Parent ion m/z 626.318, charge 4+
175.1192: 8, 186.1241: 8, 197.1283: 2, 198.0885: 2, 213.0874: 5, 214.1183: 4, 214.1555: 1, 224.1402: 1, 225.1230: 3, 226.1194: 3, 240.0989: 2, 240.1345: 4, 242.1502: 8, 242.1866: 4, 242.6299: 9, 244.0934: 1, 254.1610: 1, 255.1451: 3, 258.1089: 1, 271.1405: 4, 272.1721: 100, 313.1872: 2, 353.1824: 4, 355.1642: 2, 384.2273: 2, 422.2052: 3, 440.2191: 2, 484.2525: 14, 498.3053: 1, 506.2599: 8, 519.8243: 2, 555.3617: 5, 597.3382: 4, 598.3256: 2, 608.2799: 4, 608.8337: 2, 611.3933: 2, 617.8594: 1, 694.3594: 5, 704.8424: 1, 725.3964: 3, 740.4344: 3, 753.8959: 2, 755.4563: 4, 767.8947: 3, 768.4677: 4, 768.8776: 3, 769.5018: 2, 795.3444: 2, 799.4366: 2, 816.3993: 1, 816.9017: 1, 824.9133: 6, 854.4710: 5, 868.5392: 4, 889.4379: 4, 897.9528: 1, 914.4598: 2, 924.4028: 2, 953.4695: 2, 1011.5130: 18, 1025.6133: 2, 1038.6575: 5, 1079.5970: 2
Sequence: LQAK[Carbamidomethyl]LENPQHGNFNEQLPDPR
Reliability: 90%
Modifications: carbamidomethylation on K4 | Formula: C108H168N34O35 | Explained intensity: 65% | Backbone bonds with an ion: 16 of 20 | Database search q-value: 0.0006 | Residues whose order the peaks leave open: L1-Q2, P8-Q9, G11-N12, P18-D19
Labelled peaks:
175.1192 y1
213.0874 int. PD
214.1555 a2
224.1402 b2-H2O
225.1230 b2-NH3
226.1194 int. PQ
240.0989 int. EQ-H2O
242.1502 b2
242.6299 y4^2
244.0934 int. EN
254.1610 y2-H2O
255.1451 y2-NH3
258.1089 int. EQ
272.1721 y2
313.1872 b3
484.2525 y4
498.3053 b4
597.3382 y5
608.8337 b10^2
611.3933 b5
694.3594 b12^2
725.3964 y6
740.4344 b6
767.8947 b13^2
816.3993 b14-NH3^2
816.9017 b14-NH3^2 iso1
824.9133 b14^2
854.4710 b7
889.4379 b15^2
953.4695 b16^2
1079.5970 b9

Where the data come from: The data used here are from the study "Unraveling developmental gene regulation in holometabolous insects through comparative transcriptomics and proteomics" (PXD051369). Sample from Bombyx mori. Sample details: material: whole animal; time: egg, freshly laid (white); stage: egg. Digestion protease: trypsin. Acquisition details: instrument Orbitrap Exploris 480, fragmentation HCD.